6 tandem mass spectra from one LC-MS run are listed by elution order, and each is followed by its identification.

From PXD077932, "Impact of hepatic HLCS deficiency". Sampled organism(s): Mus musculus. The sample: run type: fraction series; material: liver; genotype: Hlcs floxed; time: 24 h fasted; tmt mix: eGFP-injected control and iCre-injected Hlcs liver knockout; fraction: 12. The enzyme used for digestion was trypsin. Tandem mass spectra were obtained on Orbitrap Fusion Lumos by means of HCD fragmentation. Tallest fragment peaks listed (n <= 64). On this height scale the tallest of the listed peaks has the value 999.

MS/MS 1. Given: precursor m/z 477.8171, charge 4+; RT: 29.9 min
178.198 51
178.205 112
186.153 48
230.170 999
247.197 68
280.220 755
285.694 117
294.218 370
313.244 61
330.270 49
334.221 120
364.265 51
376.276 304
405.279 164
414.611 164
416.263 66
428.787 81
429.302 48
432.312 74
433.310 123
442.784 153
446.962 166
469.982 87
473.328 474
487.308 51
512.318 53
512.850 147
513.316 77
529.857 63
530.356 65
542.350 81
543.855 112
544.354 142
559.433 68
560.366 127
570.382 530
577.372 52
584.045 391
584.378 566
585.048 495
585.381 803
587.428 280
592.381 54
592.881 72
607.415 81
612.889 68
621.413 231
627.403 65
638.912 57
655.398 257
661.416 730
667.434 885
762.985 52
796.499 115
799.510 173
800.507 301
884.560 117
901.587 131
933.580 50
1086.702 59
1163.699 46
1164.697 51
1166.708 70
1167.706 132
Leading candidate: [+229.1629]-K[+229.1629]PAEK[+229.1629]PPPK[+229.1629]
P(correct): 0.99
Also possible: none in contention
Intensity explained: 49%
Matched peaks: 230.170 is tag ion; 285.694 is y3++; 294.218 is b1++; 334.221 is y4++; 376.276 is y1+; 414.611 is b5+++; 442.784 is b4++; 446.962 is b6+++; 473.328 is y2+; 512.850 is y5++; 559.433 is a1+; 570.382 is y3+; 577.372 is y6++; 587.428 is b1+; 612.889 is y7++; 621.413 is b5++; 655.398 is int(PAEK[+229.1629]); 661.416 is y8++; 667.434 is y4+; 884.560 is b4+

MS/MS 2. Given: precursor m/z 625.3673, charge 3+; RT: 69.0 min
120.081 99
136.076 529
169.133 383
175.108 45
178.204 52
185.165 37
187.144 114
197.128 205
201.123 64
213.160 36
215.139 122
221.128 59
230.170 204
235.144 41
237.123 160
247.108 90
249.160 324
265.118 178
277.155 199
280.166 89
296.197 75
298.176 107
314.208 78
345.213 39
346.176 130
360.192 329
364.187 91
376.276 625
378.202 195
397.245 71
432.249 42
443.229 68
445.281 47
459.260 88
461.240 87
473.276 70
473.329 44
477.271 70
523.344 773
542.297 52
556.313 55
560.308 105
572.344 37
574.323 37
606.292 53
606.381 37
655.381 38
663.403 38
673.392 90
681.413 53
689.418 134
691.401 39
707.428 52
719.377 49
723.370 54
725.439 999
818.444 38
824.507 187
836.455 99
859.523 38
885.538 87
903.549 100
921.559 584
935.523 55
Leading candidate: LYTLVTYVPVTTFK[+229.1629]
P(correct): 0.99
Also possible: none in contention
Intensity explained: 87%
Matched peaks: 120.081 is F immonium; 136.076 is Y immonium; 169.133 is int(VP-CO); 185.165 is int(LV-CO); 187.144 is int(TL-CO); 197.128 is int(VP); 201.123 is int(VT); 213.160 is int(LV); 215.139 is int(TL); 230.170 is tag ion; 237.123 is int(YT-CO); 247.108 is int(YT-H2O); 249.160 is a2+; 265.118 is int(YT); 277.155 is b2+; 280.166 is int(PVT-H2O); 296.197 is int(VPV); 298.176 is int(PVT); 314.208 is int(TLV); 346.176 is int(VTY-H2O); 360.192 is b3-H2O+; 364.187 is int(VTY); 376.276 is y1+; 378.202 is b3+; 397.245 is int(VPVT); 459.260 is int(YVPV); 461.240 is int(TYVP); 473.276 is b4-H2O+; 477.271 is int(YTLV); 523.344 is y2+; 572.344 is b5-H2O+; 606.381 is y3-H2O+; 663.403 is a6+; 673.392 is b6-H2O+; 691.401 is b6+; 707.428 is y4-H2O+; 725.439 is y4+; 824.507 is y5+; 836.455 is b7-H2O+; 903.549 is y6-H2O+; 921.559 is y6+; 935.523 is b8-H2O+

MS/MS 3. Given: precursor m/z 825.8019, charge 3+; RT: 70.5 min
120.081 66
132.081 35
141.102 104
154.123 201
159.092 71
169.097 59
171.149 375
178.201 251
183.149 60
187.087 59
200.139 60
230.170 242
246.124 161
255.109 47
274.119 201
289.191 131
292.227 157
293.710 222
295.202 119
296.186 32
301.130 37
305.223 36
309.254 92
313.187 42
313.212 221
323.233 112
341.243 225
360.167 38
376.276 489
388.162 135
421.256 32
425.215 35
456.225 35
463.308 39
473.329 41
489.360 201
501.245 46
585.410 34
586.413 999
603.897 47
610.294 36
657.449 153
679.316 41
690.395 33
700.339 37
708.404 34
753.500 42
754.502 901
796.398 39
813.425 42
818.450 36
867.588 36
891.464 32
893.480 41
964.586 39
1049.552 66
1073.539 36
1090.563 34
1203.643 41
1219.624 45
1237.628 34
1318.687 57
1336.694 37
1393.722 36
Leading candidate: SWNIQALVHSTVGQSLPAPLK[+229.1629]
P(correct): 0.99
Also possible: none in contention
Intensity explained: 61%
Matched peaks: 141.102 is int(PA-CO); 159.092 is W immonium; 169.097 is int(PA); 230.170 is tag ion; 246.124 is a2+; 274.119 is b2+; 293.710 is y3++; 301.130 is int(WN); 313.187 is int(IQA); 360.167 is a3+; 376.276 is y1+; 388.162 is b3+; 421.256 is int(ALVH); 425.215 is int(VHST); 489.360 is y2+; 501.245 is b4+; 586.413 is y3+; 657.449 is y4+; 700.339 is b6+; 754.502 is y5+; 796.398 is b7-NH3+; 813.425 is b7+; 867.588 is y6+; 1049.552 is b9+; 1219.624 is b11-H2O+; 1237.628 is b11+; 1318.687 is b12-H2O+; 1336.694 is b12+; 1393.722 is b13+

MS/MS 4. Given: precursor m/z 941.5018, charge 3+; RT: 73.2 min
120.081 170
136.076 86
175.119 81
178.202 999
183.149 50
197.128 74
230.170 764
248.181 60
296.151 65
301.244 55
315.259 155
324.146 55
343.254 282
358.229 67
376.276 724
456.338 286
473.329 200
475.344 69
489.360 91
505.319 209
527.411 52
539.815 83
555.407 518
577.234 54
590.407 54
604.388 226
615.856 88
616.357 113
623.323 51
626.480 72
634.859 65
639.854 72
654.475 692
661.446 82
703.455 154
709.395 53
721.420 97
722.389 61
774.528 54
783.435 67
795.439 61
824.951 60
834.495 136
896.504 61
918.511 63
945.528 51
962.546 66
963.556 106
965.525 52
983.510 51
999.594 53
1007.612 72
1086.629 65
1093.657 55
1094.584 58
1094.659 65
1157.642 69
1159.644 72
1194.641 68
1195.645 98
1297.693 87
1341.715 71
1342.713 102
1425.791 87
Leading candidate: [+229.1629]-LLVVPM[+15.9949]DGSHWFTMQMVVEK[+229.1629] as its M+1 isotope
P(correct): 0.95
Also possible: none in contention
Intensity explained: 59%
Matched peaks: 120.081 is F immonium; 197.128 is int(VP); 230.170 is tag ion; 296.151 is int(HW-CO); 315.259 is a1+; 324.146 is int(HW); 343.254 is b1+; 376.276 is y1+; 456.338 is b2+; 505.319 is y2+; 527.411 is a3+; 555.407 is b3+; 604.388 is y3+; 626.480 is a4+; 654.475 is b4+; 703.455 is y4+; 834.495 is y5+; 945.528 is y6-NH3+; 962.546 is y6+; 963.556 is y6+ isotope; 1157.642 is b9+; 1194.641 is y8+; 1195.645 is y8+ isotope; 1341.715 is y9+; 1342.713 is y9+ isotope

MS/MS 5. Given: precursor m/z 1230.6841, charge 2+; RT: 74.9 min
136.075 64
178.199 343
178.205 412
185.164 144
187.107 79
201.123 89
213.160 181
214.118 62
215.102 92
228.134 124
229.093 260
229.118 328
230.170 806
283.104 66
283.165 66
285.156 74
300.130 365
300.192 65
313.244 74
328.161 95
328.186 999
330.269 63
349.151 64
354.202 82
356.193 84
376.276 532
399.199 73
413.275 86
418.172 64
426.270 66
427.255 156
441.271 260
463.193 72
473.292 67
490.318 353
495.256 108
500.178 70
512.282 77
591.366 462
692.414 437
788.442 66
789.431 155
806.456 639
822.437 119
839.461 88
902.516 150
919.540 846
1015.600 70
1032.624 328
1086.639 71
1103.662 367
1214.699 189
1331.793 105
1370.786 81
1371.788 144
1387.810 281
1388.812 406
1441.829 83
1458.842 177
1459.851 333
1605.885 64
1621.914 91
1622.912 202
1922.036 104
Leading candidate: LDVLVNNAYAGVQAILNTTNK[+229.1629]
P(correct): 0.99
Also possible: none in contention
Intensity explained: 82%
Matched peaks: 136.075 is Y immonium; 185.164 is int(VL-CO); 187.107 is int(DV-CO); 201.123 is a2+; 213.160 is int(VL); 214.118 is int(VN); 215.102 is int(DV); 228.134 is int(VQ); 229.093 is int(NN); 229.118 is b2+; 230.170 is tag ion; 285.156 is int(GVQ); 300.130 is int(NNA); 300.192 is a3+; 328.161 is int(VNN); 328.186 is b3+; 349.151 is int(NAY); 356.193 is int(AGVQ); 376.276 is y1+; 399.199 is int(VNNA); 413.275 is a4+; 426.270 is int(VLVN); 427.255 is int(DVLV); 441.271 is b4+; 463.193 is int(NNAY); 473.292 is y2-NH3+; 490.318 is y2+; 591.366 is y3+; 692.414 is y4+; 788.442 is y5-H2O+; 789.431 is y5-NH3+; 806.456 is y5+; 822.437 is b8-NH3+; 839.461 is b8+; 902.516 is y6-NH3+; 919.540 is y6+; 1015.600 is y7-NH3+; 1032.624 is y7+; 1086.639 is y8-NH3+; 1103.662 is y8+; 1214.699 is y9-NH3+; 1370.786 is y11-NH3+; 1387.810 is y11+; 1388.812 is y11+ isotope; 1441.829 is y12-NH3+; 1458.842 is y12+; 1621.914 is y13+

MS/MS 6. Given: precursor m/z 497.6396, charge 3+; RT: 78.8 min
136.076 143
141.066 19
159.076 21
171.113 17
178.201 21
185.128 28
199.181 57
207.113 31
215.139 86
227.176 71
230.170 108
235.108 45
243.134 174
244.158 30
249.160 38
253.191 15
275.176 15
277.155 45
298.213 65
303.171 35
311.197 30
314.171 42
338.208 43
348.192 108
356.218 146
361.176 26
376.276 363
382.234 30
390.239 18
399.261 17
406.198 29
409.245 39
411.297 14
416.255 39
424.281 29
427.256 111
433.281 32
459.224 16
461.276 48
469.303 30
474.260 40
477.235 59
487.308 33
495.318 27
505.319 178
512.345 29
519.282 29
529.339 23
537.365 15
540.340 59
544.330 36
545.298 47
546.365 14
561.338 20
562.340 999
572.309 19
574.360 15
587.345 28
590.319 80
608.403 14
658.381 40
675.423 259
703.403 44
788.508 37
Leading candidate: LELLAYLLGEK[+229.1629]
P(correct): 0.99
Also possible: none in contention
Intensity explained: 79%
Matched peaks: 136.076 is Y immonium; 171.113 is int(LG); 185.128 is int(LA); 199.181 is int(LL-CO); 207.113 is int(AY-CO); 215.139 is a2+; 227.176 is int(LL); 230.170 is tag ion; 235.108 is int(AY); 243.134 is b2+; 244.158 is y2-H2O++; 249.160 is int(YL-CO); 277.155 is int(YL); 298.213 is int(LLA); 338.208 is b3-H2O+; 348.192 is int(LAY); 356.218 is b3+; 376.276 is y1+; 390.239 is int(YLL); 427.256 is int(ELLA); 461.276 is int(LLAY); 469.303 is b4+; 487.308 is y2-H2O+; 505.319 is y2+; 512.345 is a5+; 540.340 is b5+; 544.330 is y3-H2O+; 562.340 is y3+; 675.423 is y4+; 703.403 is b6+; 788.508 is y5+